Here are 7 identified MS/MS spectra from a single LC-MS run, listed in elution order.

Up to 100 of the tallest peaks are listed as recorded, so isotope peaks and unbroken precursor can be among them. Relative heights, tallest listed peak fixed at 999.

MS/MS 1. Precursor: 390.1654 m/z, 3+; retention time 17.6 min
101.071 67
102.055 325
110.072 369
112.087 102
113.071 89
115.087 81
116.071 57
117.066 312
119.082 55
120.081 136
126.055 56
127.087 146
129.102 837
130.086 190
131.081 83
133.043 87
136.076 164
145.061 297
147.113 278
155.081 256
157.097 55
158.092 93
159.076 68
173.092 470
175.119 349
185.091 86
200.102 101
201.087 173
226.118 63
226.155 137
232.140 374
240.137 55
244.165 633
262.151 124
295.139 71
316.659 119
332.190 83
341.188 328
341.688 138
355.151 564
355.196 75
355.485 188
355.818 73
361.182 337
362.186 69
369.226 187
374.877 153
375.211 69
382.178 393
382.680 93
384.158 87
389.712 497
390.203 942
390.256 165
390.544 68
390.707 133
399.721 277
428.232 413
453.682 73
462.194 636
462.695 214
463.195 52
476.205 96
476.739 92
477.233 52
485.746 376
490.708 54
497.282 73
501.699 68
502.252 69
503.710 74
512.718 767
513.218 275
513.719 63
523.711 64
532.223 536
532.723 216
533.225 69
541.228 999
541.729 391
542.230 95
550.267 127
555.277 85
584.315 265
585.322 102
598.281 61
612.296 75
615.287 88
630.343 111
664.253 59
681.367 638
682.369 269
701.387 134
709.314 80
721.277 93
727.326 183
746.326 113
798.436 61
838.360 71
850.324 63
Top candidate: SGTC(cam)MRDEGR
Est. probability: 0.99
Other contenders: n/a
Mods: carbamidomethylation on C4
Chemical formula: C42H73N17O18S2
Share of listed intensity explained: 38%
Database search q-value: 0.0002
From protein: Ankyrin-2 (Ank2, Q8C8R3)
Fragment ions: 175.12 y1, 232.14 y2, 361.18 y3, 476.21 y4, 316.66 y5(2+), 382.18 y6(2+), 462.19 y7(2+), 512.72 y8(2+), 541.23 y9(2+), 145.06 b2, 158.09 y1-17, 615.29 y5-17, 746.33 y6-17, 453.68 y7-17(2+), 503.71 y8-18(2+), 532.22 y9-18(2+), 117.07 a2, 384.16 precursor-18(3+), 102.06 E immonium, 112.09 R-17 immonium, 133.04 C(cam) immonium, 362.19 y3 iso1, 382.68 y6(2+) iso1, 462.70 y7(2+) iso1, 463.20 y7(2+) iso2, 513.22 y8(2+) iso1, 513.72 y8(2+) iso2, 532.72 y9-18(2+) iso1, 533.23 y9-18(2+) iso2, 541.73 y9(2+) iso1, 542.23 y9(2+) iso2
Probably mixed in: AEDGPAKEEPK [z=3] - 147.11 y1, 201.09 b2, 244.17 y2, 502.25 y4, 630.34 y5, 701.39 y6, 798.44 y7

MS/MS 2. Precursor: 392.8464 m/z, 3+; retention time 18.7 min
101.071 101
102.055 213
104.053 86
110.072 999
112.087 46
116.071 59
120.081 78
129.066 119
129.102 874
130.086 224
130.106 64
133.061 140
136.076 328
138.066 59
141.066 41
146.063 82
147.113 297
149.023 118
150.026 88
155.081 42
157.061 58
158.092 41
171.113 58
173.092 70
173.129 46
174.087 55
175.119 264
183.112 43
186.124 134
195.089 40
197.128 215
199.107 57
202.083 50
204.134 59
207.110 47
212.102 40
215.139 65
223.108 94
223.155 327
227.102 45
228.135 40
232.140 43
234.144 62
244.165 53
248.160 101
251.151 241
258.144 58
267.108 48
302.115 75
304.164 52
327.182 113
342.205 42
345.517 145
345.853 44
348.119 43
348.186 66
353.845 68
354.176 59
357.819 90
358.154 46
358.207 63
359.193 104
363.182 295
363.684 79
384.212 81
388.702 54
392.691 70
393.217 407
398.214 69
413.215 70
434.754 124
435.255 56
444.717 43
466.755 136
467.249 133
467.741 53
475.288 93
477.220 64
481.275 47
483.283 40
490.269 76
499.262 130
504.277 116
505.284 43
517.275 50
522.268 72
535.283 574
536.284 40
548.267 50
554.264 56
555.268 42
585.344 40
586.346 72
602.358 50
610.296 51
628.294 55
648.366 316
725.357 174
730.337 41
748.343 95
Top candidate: NSSYPETGHGK
Est. probability: 0.99
Other contenders: n/a
Mods: none
Chemical formula: C49H73N15O19
Share of listed intensity explained: 36%
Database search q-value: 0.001
From protein: Cyclin-dependent kinase 17 (Cdk17, Q8K0D0)
Fragment ions: 147.11 y1, 204.13 y2, 398.21 y4, 499.26 y5, 725.36 y7, 363.18 y7(2+), 444.72 y8(2+), 202.08 b2, 129.10 y1-18, 130.09 y1-17, 186.12 y2-18, 610.30 y6-18, 174.09 a2, 102.06 E immonium, 110.07 H immonium, 136.08 Y immonium, 130.11 y1-18 iso1, 363.68 y7(2+) iso1

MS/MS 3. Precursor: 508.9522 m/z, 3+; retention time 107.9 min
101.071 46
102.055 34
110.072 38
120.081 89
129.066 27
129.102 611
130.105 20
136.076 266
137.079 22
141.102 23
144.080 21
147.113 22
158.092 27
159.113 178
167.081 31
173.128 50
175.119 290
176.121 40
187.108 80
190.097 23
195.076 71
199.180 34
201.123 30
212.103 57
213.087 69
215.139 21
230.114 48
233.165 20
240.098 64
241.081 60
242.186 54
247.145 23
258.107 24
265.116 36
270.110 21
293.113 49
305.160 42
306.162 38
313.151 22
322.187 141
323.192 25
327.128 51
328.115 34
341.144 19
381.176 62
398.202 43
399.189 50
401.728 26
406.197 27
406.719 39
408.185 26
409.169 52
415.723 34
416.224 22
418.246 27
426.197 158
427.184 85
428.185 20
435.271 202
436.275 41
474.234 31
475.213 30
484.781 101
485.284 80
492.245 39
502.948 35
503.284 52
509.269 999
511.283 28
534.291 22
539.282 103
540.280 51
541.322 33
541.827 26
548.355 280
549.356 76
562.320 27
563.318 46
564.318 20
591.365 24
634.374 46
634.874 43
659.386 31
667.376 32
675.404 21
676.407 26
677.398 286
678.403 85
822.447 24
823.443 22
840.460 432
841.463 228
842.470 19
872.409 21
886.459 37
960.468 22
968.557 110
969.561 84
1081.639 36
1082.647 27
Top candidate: QESVIKYELLFR
Est. probability: 0.99
Other contenders: n/a
Mods: none
Chemical formula: C71H113N17O20
Share of listed intensity explained: 61%
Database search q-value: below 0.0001
From protein: Receptor-type tyrosine-protein phosphatase S (Ptprs, B0V2N1)
Fragment ions: 175.12 y1, 322.19 y2, 435.27 y3, 548.36 y4, 677.40 y5, 840.46 y6, 968.56 y7, 484.78 y7(2+), 1081.64 y8, 541.32 y8(2+), 634.37 y10(2+), 258.11 b2, 158.09 y1-17, 305.16 y2-17, 418.25 y3-17, 659.39 y5-18, 822.45 y6-18, 240.10 b2-18, 241.08 b2-17, 327.13 b3-18, 328.12 b3-17, 426.20 b4-18, 427.18 b4-17, 539.28 b5-18, 667.38 b6-18, 415.72 b7-18(2+), 960.47 b8-17, 101.07 a1, 230.11 a2, 502.95 precursor-18(3+), 159.11 internal SV-28, 187.11 internal SV, 242.19 internal IK, 265.12 internal YE-28, 293.11 internal YE, 406.20 internal YEL, 503.28 internal ELLF, 534.29 internal IKYE, 102.06 E immonium, 120.08 F immonium, 136.08 Y immonium, 137.08 Y immonium iso1, 176.12 y1 iso1, 323.19 y2 iso1, 416.22 b7-18(2+) iso1, 428.19 b4-17 iso1, 436.28 y3 iso1, 485.28 y7(2+) iso1, 541.83 y8(2+) iso1, 549.36 y4 iso1, 634.87 y10(2+) iso1, 678.40 y5 iso1, 823.44 y6-18 iso1, 841.46 y6 iso1, 842.47 y6 iso2, 969.56 y7 iso1, 1082.65 y8 iso1

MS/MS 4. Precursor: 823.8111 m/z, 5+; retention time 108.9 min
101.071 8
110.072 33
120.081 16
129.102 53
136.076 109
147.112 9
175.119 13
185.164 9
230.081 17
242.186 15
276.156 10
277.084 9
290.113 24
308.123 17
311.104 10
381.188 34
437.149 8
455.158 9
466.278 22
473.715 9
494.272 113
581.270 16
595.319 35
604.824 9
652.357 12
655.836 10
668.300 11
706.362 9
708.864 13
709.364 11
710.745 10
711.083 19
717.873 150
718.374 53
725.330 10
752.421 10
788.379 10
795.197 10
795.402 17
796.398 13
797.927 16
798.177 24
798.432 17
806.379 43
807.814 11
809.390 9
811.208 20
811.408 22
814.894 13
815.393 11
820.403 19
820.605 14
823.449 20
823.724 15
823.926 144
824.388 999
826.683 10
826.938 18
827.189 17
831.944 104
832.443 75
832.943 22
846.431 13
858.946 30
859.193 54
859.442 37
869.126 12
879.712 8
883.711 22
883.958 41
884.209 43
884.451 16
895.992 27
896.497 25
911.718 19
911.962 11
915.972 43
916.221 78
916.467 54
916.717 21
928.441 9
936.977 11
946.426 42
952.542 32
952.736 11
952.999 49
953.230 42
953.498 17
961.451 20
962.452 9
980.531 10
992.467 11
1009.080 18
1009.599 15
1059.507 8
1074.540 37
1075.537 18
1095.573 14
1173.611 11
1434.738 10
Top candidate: GSYM(ox)EVEDNRSQVETEDLILKPGVVHVIDIDRGEEK
Est. probability: 0.90
Other contenders: n/a
Mods: oxidation on M4
Chemical formula: C175H284N48O64S
Share of listed intensity explained: 21%
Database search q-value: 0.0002
From protein: Aquaporin-4 (Aqp4, P55088)
Fragment ions: 147.11 y1, 276.16 y2, 846.43 y7, 961.45 y8, 1074.54 y9, 1173.61 y10, 655.84 y11(2+), 831.94 y15(2+), 895.99 y16(2+), 952.54 y17(2+), 1009.08 y18(2+), 710.75 y19(3+), 308.12 b3, 455.16 b4, 129.10 y1-18, 290.11 b3-18, 437.15 b4-18, 820.40 precursor-17(5+), 101.07 Q immonium, 110.07 H immonium, 136.08 Y immonium, 711.08 y19(3+) iso1, 820.61 precursor-17(5+) iso1, 832.44 y15(2+) iso1, 832.94 y15(2+) iso2, 896.50 y16(2+) iso1, 962.45 y8 iso1, 1075.54 y9 iso1

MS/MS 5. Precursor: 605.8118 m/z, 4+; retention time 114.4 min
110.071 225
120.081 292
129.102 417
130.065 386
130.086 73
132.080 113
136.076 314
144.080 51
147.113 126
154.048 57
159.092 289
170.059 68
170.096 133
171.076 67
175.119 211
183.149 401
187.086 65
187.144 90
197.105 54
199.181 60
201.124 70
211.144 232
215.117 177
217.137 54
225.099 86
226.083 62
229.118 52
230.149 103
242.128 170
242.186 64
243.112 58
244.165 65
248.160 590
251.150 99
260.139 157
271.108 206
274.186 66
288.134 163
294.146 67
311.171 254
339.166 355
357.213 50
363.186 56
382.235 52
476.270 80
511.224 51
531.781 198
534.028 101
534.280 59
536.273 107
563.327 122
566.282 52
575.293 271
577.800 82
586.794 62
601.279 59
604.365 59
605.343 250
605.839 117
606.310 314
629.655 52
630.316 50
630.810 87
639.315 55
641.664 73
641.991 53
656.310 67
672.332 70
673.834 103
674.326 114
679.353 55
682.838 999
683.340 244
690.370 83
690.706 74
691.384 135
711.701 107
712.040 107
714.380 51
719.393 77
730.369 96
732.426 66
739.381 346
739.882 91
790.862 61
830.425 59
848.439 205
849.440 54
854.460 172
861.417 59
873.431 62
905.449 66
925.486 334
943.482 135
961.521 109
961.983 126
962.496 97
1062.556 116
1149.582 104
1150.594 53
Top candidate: WTPIIKDIM(ox)EDTIEDKLDTK
Est. probability: 0.99
Other contenders: n/a
Mods: oxidation on M9
Chemical formula: C107H174N24O37S
Share of listed intensity explained: 27%
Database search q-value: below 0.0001
From protein: Syntaxin-binding protein 1 (Stxbp1, O08599)
Fragment ions: 147.11 y1, 248.16 y2, 363.19 y3, 476.27 y4, 719.39 y6, 848.44 y7, 961.52 y8, 1062.56 y9, 531.78 y9(2+), 905.45 y15(2+), 961.98 y16(2+), 641.66 y16(3+), 679.35 y17(3+), 711.70 y18(3+), 534.03 y18(4+), 288.13 b2, 730.37 b12(2+), 129.10 y1-18, 130.09 y1-17, 230.15 y2-18, 830.43 y7-18, 260.14 a2, 357.21 internal IKD, 159.09 W immonium, 534.28 y18(4+) iso1, 712.04 y18(3+) iso1, 849.44 y7 iso1

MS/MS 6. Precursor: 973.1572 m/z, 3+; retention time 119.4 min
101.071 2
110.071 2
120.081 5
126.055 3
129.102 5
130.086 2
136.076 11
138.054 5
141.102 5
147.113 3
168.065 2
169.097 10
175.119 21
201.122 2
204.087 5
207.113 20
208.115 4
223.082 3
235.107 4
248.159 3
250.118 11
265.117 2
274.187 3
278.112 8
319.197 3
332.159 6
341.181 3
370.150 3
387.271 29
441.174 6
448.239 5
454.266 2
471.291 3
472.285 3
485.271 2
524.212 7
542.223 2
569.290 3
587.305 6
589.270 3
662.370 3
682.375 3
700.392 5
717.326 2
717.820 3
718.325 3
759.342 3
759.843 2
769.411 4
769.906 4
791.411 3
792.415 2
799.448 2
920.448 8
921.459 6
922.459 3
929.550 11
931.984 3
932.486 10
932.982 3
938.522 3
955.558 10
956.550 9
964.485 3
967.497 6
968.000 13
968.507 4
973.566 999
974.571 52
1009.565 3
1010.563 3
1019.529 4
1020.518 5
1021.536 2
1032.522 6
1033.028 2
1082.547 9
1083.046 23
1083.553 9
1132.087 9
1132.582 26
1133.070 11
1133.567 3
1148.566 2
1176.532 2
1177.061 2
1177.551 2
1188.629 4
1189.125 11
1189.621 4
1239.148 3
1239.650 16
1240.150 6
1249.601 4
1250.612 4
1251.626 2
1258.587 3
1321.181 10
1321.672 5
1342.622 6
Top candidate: NYYTIVTEAPLDREAGDSYTLTVVAR
Est. probability: 0.90
Other contenders: n/a
Mods: none
Chemical formula: C129H201N33O44
Share of listed intensity explained: 10%
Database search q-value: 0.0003
From protein: MKIAA1400 protein (Pcdh10, Q80TE2)
Fragment ions: 175.12 y1, 1009.57 y9, 769.41 y14(2+), 931.98 y17(2+), 967.50 y18(2+), 1082.55 y20(2+), 1132.09 y21(2+), 1188.63 y22(2+), 1239.15 y23(2+), 278.11 b2, 441.17 b3, 542.22 b4, 524.21 b4-18, 250.12 a2, 136.08 Y immonium, 769.91 y14(2+) iso1, 968.00 y18(2+) iso1, 968.51 y18(2+) iso2, 1010.56 y9 iso1, 1083.05 y20(2+) iso1, 1083.55 y20(2+) iso2
Probably mixed in: SFPAYYTSHVQEEQTEVEETIEATK [z=3] - 147.11 y1, 235.11 b2, 248.16 y2, 319.20 y3, 332.16 b3, 448.24 y4, 662.37 y6, 791.41 y7, 1019.53 y9, 1148.57 y10

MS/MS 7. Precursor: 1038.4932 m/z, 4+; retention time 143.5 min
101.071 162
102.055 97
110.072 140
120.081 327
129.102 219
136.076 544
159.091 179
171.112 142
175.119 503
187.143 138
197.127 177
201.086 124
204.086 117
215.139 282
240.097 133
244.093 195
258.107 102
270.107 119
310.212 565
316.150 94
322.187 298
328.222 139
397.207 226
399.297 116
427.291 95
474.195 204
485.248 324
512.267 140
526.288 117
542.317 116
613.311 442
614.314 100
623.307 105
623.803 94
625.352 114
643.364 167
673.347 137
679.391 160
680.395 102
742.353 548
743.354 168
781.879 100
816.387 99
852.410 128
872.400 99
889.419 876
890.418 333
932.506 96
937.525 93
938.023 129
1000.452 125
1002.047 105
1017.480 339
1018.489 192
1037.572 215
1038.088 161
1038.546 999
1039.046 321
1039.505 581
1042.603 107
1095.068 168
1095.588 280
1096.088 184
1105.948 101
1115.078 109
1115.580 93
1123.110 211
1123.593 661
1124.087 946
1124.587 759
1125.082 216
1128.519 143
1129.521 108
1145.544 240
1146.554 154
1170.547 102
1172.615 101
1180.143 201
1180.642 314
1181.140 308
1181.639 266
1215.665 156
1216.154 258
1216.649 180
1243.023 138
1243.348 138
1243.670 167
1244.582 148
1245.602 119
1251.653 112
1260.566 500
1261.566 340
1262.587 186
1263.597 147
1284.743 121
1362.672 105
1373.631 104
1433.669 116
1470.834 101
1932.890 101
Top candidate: LTIVDTPGFGDAVNNTEC(cam)WKPVAEYIDQQFEQYFR
Est. probability: 0.90
Other contenders: n/a
Mods: carbamidomethylation on C18
Chemical formula: C188H272N46O59S
Share of listed intensity explained: 47%
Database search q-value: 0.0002
From protein: Septin-4 (Septin4, P28661)
Fragment ions: 175.12 y1, 322.19 y2, 485.25 y3, 613.31 y4, 742.35 y5, 889.42 y6, 1017.48 y7, 1145.54 y8, 1260.57 y9, 1373.63 y10, 1932.89 y15, 215.14 b2, 328.22 b3, 427.29 b4, 542.32 b5, 643.36 b6, 872.40 y6-17, 1000.45 y7-17, 1128.52 y8-17, 197.13 b2-18, 310.21 b3-18, 625.35 b6-18, 187.14 a2, 399.30 a4, 171.11 internal AV, 201.09 internal AE, 240.10 internal EQ-18, 244.09 internal DQ, 258.11 internal EQ, 316.15 internal VDT, 397.21 internal PVAE, 474.20 internal PGFGD, 101.07 Q immonium, 102.06 E immonium, 120.08 F immonium, 136.08 Y immonium, 159.09 W immonium, 614.31 y4 iso1, 743.35 y5 iso1, 890.42 y6 iso1, 1018.49 y7 iso1, 1129.52 y8-17 iso1, 1146.55 y8 iso1, 1261.57 y9 iso1

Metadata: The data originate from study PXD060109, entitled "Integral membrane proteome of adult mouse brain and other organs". The sample derives from Mus musculus. enzyme=trypsin.